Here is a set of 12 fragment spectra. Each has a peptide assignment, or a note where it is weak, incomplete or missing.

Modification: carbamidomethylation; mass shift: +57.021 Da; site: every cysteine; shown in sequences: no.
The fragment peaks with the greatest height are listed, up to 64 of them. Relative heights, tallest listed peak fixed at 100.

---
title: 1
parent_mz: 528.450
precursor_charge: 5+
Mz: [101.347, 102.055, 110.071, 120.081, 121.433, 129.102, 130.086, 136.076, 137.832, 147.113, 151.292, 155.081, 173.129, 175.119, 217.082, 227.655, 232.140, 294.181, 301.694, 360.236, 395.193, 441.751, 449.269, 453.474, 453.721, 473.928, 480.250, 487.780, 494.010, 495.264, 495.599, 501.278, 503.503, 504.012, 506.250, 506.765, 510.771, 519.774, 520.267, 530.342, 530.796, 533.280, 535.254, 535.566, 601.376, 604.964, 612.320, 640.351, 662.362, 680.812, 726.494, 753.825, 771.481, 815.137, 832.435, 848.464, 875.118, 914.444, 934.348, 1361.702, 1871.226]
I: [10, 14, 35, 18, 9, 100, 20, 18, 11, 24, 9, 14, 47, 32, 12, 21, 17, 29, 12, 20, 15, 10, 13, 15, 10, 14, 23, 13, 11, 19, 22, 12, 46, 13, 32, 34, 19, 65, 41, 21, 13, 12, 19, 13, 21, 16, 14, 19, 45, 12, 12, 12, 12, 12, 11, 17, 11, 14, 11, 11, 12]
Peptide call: unknown
Observed mass: 2637.214 Da

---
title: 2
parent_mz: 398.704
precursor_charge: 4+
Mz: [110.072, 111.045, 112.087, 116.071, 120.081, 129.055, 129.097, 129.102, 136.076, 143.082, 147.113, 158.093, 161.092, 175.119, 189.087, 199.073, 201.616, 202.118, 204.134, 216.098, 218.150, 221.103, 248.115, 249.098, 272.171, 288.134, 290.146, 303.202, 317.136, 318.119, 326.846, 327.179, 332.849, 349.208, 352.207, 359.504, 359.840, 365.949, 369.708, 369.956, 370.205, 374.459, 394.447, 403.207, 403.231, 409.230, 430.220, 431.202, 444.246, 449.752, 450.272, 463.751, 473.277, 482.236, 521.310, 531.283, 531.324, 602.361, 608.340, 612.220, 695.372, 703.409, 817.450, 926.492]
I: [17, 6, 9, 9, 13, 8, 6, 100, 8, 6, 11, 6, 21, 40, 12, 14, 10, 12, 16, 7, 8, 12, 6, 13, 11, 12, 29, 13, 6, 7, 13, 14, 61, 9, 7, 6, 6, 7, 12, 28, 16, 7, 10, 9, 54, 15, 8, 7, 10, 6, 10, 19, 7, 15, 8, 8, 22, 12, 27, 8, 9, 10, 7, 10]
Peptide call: QHS[Phospho]ITKNTAKLDR, probability 0.65; alternatively QHSIT[Phospho]KNTAKLDR, probability 0.35
The fragments leave the site open.
Source protein: Endothelial differentiation-related factor 1 (EDF1, O60869); Observed mass: 1590.787 Da
Ion assignments for the leading candidate:
| m/z | ion |
|---|---|
| 403.231 | y3 |
| 175.119 | y1 |
| 290.146 | y2 |
| 531.324 | y4 |
| 110.072 | immonium H |
| 409.230 | y7^2 |
| 249.098 | b2-17 |
| 602.361 | y5 |
| 202.118 | y3^2 |
| 394.447 | prec-17^4 |
| 703.409 | y6 |
| 112.087 | immonium R-17 |
| 352.207 | y6^2 |
| 473.277 | y8^2 |
| 817.450 | y7 |
| 248.115 | b2-18 |
| 158.093 | y1-17 |

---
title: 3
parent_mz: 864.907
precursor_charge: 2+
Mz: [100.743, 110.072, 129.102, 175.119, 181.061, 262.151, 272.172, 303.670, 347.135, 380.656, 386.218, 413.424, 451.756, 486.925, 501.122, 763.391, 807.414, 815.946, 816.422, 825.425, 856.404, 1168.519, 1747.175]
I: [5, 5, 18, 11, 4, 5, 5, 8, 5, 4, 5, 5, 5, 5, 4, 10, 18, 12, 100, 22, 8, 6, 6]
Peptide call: unknown
Observed mass: 1727.799 Da

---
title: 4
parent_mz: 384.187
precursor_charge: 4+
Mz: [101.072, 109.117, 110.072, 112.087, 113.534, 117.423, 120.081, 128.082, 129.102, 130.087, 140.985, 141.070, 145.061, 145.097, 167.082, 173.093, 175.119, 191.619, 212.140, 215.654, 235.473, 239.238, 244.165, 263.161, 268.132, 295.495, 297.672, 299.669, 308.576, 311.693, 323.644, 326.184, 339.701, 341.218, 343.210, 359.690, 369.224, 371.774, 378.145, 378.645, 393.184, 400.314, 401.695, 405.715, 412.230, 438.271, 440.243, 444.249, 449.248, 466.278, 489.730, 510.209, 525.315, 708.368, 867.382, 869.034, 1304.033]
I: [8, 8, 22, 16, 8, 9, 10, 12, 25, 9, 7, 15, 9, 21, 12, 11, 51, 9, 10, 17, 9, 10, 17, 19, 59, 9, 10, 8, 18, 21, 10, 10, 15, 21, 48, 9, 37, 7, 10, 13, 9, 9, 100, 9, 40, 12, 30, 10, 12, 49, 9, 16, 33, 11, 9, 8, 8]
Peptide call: none found
Observed mass: 1532.719 Da

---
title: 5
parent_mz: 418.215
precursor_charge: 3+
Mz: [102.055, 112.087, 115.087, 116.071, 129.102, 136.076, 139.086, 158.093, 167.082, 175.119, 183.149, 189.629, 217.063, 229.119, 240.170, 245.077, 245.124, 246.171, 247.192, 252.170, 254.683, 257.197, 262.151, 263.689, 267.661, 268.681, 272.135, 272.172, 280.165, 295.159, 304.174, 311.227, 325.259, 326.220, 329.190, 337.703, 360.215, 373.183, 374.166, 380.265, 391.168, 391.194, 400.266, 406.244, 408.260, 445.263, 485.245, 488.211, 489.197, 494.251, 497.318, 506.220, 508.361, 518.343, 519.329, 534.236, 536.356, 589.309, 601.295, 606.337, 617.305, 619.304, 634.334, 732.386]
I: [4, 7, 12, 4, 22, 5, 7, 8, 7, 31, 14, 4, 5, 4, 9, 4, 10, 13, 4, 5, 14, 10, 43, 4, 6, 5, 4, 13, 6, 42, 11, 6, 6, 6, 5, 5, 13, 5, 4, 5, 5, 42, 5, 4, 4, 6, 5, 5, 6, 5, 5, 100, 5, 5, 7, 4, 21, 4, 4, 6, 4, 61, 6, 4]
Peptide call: unassigned
Observed mass: 1251.623 Da

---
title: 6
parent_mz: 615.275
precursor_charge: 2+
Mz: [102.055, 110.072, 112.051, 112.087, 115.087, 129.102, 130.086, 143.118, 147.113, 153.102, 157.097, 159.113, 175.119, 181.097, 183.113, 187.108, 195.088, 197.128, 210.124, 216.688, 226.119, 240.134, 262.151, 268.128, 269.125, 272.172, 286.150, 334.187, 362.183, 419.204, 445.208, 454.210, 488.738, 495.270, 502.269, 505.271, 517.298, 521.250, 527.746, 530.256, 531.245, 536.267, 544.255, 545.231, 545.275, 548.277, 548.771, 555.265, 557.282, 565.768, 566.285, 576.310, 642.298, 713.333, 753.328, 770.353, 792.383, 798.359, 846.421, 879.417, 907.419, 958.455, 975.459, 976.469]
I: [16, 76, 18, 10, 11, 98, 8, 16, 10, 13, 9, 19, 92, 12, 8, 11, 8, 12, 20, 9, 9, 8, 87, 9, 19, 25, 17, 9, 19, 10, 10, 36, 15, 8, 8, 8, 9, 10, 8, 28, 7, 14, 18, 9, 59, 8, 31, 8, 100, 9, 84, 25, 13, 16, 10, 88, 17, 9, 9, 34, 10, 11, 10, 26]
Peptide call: no confident match
Observed mass: 1228.535 Da

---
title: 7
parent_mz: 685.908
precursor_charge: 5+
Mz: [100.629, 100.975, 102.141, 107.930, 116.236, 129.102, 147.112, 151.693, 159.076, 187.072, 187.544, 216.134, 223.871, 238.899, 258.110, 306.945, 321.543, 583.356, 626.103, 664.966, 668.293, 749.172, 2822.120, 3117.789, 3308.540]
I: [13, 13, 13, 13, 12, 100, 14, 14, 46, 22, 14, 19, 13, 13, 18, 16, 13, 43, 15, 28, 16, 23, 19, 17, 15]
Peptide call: no peptide assigned
Observed mass: 3424.504 Da

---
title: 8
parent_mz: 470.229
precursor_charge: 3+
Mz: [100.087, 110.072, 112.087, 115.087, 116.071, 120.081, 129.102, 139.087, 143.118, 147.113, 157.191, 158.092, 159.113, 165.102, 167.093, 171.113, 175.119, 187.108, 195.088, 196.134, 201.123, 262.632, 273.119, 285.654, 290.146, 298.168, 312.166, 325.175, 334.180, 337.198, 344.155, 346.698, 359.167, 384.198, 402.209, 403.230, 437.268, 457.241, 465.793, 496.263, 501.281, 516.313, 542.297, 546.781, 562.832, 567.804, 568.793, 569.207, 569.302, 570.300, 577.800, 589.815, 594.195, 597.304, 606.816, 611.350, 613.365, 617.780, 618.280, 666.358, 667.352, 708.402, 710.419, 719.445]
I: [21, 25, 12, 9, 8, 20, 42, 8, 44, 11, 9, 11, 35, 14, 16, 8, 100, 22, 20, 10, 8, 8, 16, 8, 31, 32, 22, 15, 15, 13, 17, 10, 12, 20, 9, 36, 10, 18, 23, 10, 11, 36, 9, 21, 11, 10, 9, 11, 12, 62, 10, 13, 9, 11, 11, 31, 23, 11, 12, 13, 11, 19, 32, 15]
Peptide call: unidentified
Observed mass: 1407.665 Da

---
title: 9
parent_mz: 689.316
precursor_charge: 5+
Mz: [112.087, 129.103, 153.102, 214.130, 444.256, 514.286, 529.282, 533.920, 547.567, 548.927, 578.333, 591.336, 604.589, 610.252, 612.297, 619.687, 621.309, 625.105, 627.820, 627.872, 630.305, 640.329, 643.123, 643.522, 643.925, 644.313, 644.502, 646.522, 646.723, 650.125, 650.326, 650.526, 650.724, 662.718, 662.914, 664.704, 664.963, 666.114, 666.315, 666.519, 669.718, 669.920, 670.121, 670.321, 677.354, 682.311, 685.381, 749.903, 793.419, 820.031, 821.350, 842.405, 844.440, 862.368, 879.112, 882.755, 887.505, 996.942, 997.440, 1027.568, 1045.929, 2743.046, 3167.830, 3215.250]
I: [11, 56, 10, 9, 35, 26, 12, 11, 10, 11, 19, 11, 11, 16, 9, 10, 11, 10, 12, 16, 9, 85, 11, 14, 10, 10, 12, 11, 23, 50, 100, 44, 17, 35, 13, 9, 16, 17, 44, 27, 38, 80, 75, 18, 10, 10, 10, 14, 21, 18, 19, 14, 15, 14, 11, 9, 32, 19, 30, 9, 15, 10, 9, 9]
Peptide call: no confident match
Observed mass: 3441.544 Da

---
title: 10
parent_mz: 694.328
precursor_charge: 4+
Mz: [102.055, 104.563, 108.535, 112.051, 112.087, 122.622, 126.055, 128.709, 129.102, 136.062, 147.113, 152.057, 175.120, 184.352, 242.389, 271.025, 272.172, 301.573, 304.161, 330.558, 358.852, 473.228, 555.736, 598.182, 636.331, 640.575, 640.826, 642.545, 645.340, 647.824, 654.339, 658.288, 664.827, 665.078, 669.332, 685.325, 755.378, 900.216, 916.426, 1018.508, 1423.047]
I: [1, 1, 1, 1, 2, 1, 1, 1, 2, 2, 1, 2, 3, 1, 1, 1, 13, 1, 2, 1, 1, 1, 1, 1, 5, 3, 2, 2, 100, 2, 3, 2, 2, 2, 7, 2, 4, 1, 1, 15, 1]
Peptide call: no peptide assigned
Observed mass: 2773.283 Da

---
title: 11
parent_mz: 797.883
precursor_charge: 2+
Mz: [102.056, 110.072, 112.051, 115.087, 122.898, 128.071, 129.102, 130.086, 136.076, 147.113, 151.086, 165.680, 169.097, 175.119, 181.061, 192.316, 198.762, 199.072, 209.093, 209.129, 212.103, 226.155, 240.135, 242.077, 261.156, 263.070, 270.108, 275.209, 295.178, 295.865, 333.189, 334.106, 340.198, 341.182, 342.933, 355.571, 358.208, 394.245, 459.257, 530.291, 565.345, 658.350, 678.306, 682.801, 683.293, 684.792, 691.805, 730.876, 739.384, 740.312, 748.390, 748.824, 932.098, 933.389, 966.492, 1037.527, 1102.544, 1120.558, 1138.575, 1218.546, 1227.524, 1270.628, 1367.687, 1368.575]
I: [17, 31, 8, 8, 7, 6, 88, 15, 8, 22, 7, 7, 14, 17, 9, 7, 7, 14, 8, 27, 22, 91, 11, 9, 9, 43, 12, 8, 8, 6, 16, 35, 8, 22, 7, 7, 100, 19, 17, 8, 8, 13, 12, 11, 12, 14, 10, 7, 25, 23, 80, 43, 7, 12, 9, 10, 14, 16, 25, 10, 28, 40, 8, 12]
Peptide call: no reliable match
Observed mass: 1593.751 Da

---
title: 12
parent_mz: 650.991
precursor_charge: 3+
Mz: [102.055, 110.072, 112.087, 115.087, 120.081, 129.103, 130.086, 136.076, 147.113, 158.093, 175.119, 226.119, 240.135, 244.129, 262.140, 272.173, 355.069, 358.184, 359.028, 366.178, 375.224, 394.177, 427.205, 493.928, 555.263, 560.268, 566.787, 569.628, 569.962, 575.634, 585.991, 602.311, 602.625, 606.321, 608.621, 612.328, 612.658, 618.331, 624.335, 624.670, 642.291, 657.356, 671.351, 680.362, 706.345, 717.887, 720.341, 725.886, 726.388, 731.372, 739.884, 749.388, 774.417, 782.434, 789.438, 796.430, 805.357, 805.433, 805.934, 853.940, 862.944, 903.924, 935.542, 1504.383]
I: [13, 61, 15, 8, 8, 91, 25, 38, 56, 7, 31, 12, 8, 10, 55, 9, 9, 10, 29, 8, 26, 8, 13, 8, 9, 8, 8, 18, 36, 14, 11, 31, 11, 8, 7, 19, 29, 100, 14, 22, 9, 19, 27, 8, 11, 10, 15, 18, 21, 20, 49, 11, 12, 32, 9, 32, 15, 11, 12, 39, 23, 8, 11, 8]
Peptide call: RSNS[Phospho]QSYIGRPIHLDK, probability 0.65; alternatively RS[Phospho]NSQSYIGRPIHLDK, probability 0.20; alternatively RSNSQS[Phospho]YIGRPIHLDK, probability 0.10
The fragments leave the site open.
Source protein: Serine/threonine-protein kinase D1 (PRKD1, Q15139); Observed mass: 1949.951 Da
Ion assignments for the leading candidate:
| m/z | ion |
|---|---|
| 618.331 | prec-98^3 |
| 129.103 | y1-18 |
| 110.072 | immonium H |
| 147.113 | y1 |
| 262.140 | y2 |
| 739.884 | b13-98^2 |
| 853.940 | b15-98^2 |
| 136.076 | immonium Y |
| 796.430 | b14-98^2 |
| 671.351 | b12-98^2 |
| 375.224 | y3 |
| 130.086 | y1-17 |
| 720.341 | b12^2 |
| 805.357 | b7-98 |
| 112.087 | immonium R-17 |
| 427.205 | b4-98 |
| 805.934 | y14-98^2 isotope |
| 805.433 | y14-98^2 |
| 935.542 | y8 |
| 358.184 | b3 |
| 244.129 | y2-18 |
| 642.291 | b6-98 |
| 555.263 | b5-98 |
| 366.178 | internal-HLD |

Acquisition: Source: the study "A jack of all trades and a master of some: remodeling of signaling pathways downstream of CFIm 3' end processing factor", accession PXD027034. Organism(s): Homo sapiens. MS used: Q Exactive HF.